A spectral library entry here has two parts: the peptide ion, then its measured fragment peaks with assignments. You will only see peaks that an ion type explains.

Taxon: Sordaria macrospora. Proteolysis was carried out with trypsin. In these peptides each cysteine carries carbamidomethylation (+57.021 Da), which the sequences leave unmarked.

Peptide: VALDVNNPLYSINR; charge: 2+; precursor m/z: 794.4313
<peaks>
  143.12 Th / 995 (a2+)
  171.11 Th / 2922 (b2+)
  175.12 Th / 537 (y1+)
  185.13 Th / 196 (int. AL)
  214.12 Th / 137 (int. VN)
  229.12 Th / 265 (int. LD)
  272.14 Th / 154 (y2-NH3+)
  284.20 Th / 305 (b3+)
  289.16 Th / 848 (y2+)
  300.16 Th / 918 (int. ALD)
  371.23 Th / 239 (a4+)
  381.21 Th / 159 (b4-H2O+)
  399.22 Th / 1785 (b4+)
  402.25 Th / 507 (y3+)
  470.30 Th / 290 (a5+)
  489.28 Th / 2426 (y4+)
  498.29 Th / 158 (b5+)
  595.31 Th / 147 (y10++)
  652.34 Th / 1995 (y5+)
  709.36 Th / 474 (b7-NH3+)
  765.42 Th / 605 (y6+)
  845.45 Th / 173 (y7-NH3+)
  862.48 Th / 10000 (y7+)
  976.52 Th / 3196 (y8+)
  1073.54 Th / 468 (y9-NH3+)
  1090.56 Th / 6382 (y9+)
  1189.63 Th / 2401 (y10+)
  1304.67 Th / 2585 (y11+)
</peaks>
Probability: 0.99

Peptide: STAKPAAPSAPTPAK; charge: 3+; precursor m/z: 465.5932
<peaks>
  115.09 Th / 360 (int. AA-CO)
  129.10 Th / 3857 (y1-H2O+)
  130.09 Th / 748 (y1-NH3+)
  141.10 Th / 698 (int. PA-CO)
  143.08 Th / 1100 (int. AA)
  147.11 Th / 1956 (y1+)
  157.10 Th / 869 (int. PS-CO)
  161.09 Th / 1417 (a2+)
  167.08 Th / 1401 (int. PS-H2O)
  169.10 Th / 1934 (int. PA)
  171.08 Th / 456 (b2-H2O+)
  171.11 Th / 677 (int. PT-CO)
  185.09 Th / 1196 (int. PS)
  189.09 Th / 1868 (b2+)
  199.11 Th / 788 (int. PT)
  200.14 Th / 1422 (y2-H2O+)
  218.15 Th / 969 (y2+)
  238.12 Th / 1434 (int. APS-H2O)
  240.13 Th / 3076 (int. PAA)
  242.11 Th / 651 (b3-H2O+)
  256.13 Th / 701 (int. APS)
  257.16 Th / 1844 (y5++)
  297.19 Th / 1040 (y3-H2O+)
  305.17 Th / 280 (b7-H2O++)
  315.20 Th / 10000 (y3+)
  367.20 Th / 555 (int. APTP)
  368.23 Th / 2778 (int. AKPA)
  388.21 Th / 729 (b4+)
  397.21 Th / 490 (b9-H2O++)
  398.24 Th / 318 (y4-H2O+)
  416.25 Th / 1276 (y4+)
  454.23 Th / 479 (int. PSAPT)
  495.29 Th / 2747 (y5-H2O+)
  504.28 Th / 481 (y11++)
  513.30 Th / 7183 (y5+)
  556.31 Th / 1919 (b6+)
  584.34 Th / 3118 (y6+)
  599.35 Th / 580 (a7+)
  609.34 Th / 1155 (b7-H2O+)
  627.35 Th / 8853 (b7+)
  653.36 Th / 1093 (y7-H2O+)
  671.37 Th / 6948 (y7+)
  724.40 Th / 844 (b8+)
  750.42 Th / 1266 (y8-H2O+)
  768.42 Th / 8389 (y8+)
  793.42 Th / 1589 (b9-H2O+)
  811.43 Th / 692 (b9+)
  989.53 Th / 495 (y11-H2O+)
  1007.54 Th / 717 (y11+)
</peaks>
Probability: 0.99

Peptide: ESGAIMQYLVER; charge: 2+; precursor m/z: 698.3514
<peaks>
  102.06 Th / 235 (a1+)
  104.05 Th / 111 (M immonium)
  175.12 Th / 908 (y1+)
  189.09 Th / 369 (a2+)
  199.07 Th / 402 (b2-H2O+)
  201.12 Th / 462 (int. VE-CO)
  216.10 Th / 331 (int. SGA)
  217.08 Th / 210 (b2+)
  217.14 Th / 192 (int. IM-CO)
  229.12 Th / 299 (int. VE)
  242.15 Th / 287 (int. GAI)
  245.13 Th / 112 (int. IM)
  256.09 Th / 699 (b3-H2O+)
  260.11 Th / 297 (int. MQ)
  274.10 Th / 751 (b3+)
  304.16 Th / 708 (y2+)
  317.15 Th / 557 (a4+)
  327.13 Th / 2379 (b4-H2O+)
  329.18 Th / 258 (int. SGAI)
  345.14 Th / 1332 (b4+)
  403.23 Th / 752 (y3+)
  423.17 Th / 148 (int. MQY)
  430.23 Th / 414 (a5+)
  440.21 Th / 1137 (b5-H2O+)
  458.22 Th / 251 (b5+)
  516.31 Th / 1097 (y4+)
  536.25 Th / 151 (int. IMQY)
  571.26 Th / 145 (b6-H2O+)
  679.38 Th / 2786 (y5+)
  789.43 Th / 311 (y6-H2O+)
  790.41 Th / 561 (y6-NH3+)
  807.44 Th / 4031 (y6+)
  862.38 Th / 132 (b8-H2O+)
  921.46 Th / 148 (y7-NH3+)
  938.48 Th / 10000 (y7+)
  1051.56 Th / 3743 (y8+)
  1179.62 Th / 1192 (y10+)
</peaks>
Probability: 0.99

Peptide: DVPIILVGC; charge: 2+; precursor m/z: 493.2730
<peaks>
  70.06 Th / 1586 (P immonium)
  72.08 Th / 1619 (V immonium)
  86.10 Th / 2466 (L/I immonium)
  133.04 Th / 1545 (C(cam) immonium)
  179.05 Th / 8315 (y1+)
  183.15 Th / 1879 (int. PI-CO)
  187.11 Th / 7959 (a2+)
  211.14 Th / 4570 (int. PI)
  215.10 Th / 566 (b2+)
  218.06 Th / 701 (y2-H2O+)
  227.18 Th / 1378 (int. II)
  236.07 Th / 10000 (y2+)
  312.16 Th / 958 (b3+)
  324.23 Th / 4785 (int. PII)
  335.14 Th / 682 (y3+)
  423.30 Th / 656 (int. VPII)
  425.24 Th / 952 (b4+)
  437.31 Th / 3391 (int. PIIL)
</peaks>
Probability: 0.99

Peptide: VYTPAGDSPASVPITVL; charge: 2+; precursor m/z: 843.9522
<peaks>
  136.08 Th / 371 (Y immonium)
  231.17 Th / 1244 (y2+)
  235.14 Th / 1096 (a2+)
  263.14 Th / 1786 (b2+)
  294.18 Th / 10000 (int. PIT-H2O)
  312.19 Th / 3723 (int. PIT)
  332.22 Th / 776 (y3+)
  341.14 Th / 1599 (int. PAGD)
  364.19 Th / 1333 (b3+)
  411.26 Th / 1431 (int. VPIT)
  428.18 Th / 845 (int. PAGDS)
  433.21 Th / 221 (int. YTPA)
  524.34 Th / 526 (y5-H2O+)
  532.28 Th / 322 (b5+)
  542.35 Th / 4128 (y5+)
  686.31 Th / 315 (b7-H2O+)
  704.33 Th / 429 (b7+)
  773.34 Th / 623 (b8-H2O+)
  791.35 Th / 714 (b8+)
  941.43 Th / 277 (b10-H2O+)
  959.44 Th / 804 (b10+)
  1028.47 Th / 1710 (b11-H2O+)
  1046.48 Th / 770 (b11+)
  1117.55 Th / 197 (a12+)
  1127.53 Th / 4868 (b12-H2O+)
  1145.55 Th / 3547 (b12+)
</peaks>
Probability: 0.99